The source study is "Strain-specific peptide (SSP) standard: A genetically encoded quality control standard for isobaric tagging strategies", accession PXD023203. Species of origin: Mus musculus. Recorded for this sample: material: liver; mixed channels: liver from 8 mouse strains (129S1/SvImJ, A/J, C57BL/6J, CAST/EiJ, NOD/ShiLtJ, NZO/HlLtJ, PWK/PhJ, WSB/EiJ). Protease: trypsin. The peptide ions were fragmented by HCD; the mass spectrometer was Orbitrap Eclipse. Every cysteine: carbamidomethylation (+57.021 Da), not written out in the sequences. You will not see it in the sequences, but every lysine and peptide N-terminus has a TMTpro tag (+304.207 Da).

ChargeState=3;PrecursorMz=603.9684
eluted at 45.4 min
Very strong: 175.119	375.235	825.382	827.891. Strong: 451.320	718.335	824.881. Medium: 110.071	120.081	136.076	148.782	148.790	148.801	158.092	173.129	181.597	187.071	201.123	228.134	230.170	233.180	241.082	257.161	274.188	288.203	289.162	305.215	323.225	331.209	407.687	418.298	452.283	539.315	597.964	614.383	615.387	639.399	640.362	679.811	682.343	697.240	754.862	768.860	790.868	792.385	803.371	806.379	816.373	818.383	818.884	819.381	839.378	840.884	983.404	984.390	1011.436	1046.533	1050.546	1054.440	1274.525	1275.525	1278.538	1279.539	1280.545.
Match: FSTVAGESGSADTVR, carrying a sodium ion in place of a proton (+21.982 Da) at an undetermined site [90%]
Ions assigned:
  120.08 imm. F
  158.09 y1-NH3
  175.12 y1
  228.13 int(VAG)
  257.16 y2-NH3
  274.19 y2
  305.22 intact tag
  375.24 y3
  452.28 b1
  539.32 b2
  597.96 prec-H2O³⁺
  640.36 b3
  679.81 y14²⁺
  792.39 y8
  983.40 y10-NH3
  1054.44 y11-NH3